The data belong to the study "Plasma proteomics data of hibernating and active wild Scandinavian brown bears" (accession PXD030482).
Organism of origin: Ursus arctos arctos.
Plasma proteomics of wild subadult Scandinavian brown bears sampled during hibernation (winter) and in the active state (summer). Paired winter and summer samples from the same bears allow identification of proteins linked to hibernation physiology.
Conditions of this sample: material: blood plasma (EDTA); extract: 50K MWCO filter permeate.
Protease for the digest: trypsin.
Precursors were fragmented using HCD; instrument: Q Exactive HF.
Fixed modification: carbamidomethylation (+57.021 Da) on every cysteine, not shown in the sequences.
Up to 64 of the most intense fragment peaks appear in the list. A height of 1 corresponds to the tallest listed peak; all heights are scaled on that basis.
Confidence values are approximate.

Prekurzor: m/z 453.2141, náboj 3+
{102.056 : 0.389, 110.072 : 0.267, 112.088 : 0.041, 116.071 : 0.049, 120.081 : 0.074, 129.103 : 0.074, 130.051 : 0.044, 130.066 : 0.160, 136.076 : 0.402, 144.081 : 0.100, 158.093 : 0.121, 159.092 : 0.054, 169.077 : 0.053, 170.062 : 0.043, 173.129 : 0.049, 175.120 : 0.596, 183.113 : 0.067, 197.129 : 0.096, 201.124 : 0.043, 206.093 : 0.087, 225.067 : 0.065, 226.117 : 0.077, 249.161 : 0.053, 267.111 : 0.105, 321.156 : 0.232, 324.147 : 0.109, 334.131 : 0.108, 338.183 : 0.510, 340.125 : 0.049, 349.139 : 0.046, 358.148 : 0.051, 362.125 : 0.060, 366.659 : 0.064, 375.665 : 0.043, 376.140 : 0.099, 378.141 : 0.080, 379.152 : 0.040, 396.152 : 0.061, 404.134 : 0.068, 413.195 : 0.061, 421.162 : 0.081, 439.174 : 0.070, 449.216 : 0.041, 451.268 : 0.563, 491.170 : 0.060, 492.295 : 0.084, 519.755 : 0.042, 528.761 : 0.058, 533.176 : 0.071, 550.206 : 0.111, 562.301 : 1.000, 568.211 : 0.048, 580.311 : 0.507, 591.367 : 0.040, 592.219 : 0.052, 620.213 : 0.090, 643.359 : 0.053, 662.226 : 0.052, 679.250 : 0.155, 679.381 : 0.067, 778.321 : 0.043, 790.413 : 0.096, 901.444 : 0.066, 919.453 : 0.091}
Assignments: 175.120 is y1+, 338.183 is y2+, 451.268 is y3+, 580.311 is y4+, 679.381 is y5+, 421.162 is b3+, 550.206 is b4+, 679.250 is b5+, 340.125 is b5++, 778.321 is b6+, 158.093 is y1-NH3+, 321.156 is y2-NH3+, 562.301 is y4-H2O+, 790.413 is y6-H2O+, 919.453 is y7-H2O+, 528.761 is y8-H2O++, 404.134 is b3-NH3+, 533.176 is b4-NH3+, 662.226 is b5-NH3+, 267.111 is int. HE, 324.147 is int. WH, 378.141 is int. HEE-H2O, 396.152 is int. HEE, 102.056 is immonium E, 110.072 is immonium H, 112.088 is immonium R-NH3, 136.076 is immonium Y, 159.092 is immonium W
Match: N[Ammonia-loss]WHEEVELYR (prob. 70%)
Observed mass: 1356.620 Da